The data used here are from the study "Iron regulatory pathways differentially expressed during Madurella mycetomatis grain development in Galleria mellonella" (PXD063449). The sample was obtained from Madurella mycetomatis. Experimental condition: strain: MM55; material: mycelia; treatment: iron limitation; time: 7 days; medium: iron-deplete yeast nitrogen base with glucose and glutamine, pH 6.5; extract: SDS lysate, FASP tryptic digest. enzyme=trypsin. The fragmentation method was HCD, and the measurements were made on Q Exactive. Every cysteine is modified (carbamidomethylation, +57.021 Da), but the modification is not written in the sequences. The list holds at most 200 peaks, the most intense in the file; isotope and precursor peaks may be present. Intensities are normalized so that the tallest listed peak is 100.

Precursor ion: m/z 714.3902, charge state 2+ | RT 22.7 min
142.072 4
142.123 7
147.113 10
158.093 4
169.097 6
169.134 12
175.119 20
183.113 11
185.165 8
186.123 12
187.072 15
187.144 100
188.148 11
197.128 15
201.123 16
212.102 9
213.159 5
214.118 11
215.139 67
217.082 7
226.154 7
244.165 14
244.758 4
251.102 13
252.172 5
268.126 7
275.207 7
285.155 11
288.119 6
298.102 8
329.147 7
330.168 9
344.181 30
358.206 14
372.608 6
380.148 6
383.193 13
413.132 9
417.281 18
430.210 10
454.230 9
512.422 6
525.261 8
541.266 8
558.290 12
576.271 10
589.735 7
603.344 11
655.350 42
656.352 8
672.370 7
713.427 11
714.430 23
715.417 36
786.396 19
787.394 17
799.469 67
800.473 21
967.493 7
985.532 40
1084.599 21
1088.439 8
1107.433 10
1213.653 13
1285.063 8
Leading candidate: TLEVGEPVGEAAKK [confident]
Chemical formula: C62H106N16O22; Theoretical neutral mass: 1426.7668 Da; Intensity explained: 53%; Cleavages seen: 8 of 13; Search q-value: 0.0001; From protein: Ubiquitin homeostasis protein lub1 (MMYC01_204511, A0A175W6J4); Residues: 776-789; Protein's organism: Madurella mycetomatis; Stretches of unproven order: T1-L2, G5-E6, P7-V8, G9-E10
Peak identities:
- 147.113: y1
- 275.207: y2
- 417.281: y4
- 603.344: y6
- 799.469: y8
- 985.532: y10
- 1084.599: y11
- 1213.653: y12
- 215.139: b2
- 344.181: b3
- 655.350: y13-NH3 2+
- 197.128: b2-H2O
- 187.144: a2
- 187.072: internal-GE
- 329.147: internal-GEAA
- 383.193: internal-VGEP
- 454.230: internal-PVGEA
- 188.148: a2 isotope
- 800.473: y8 isotope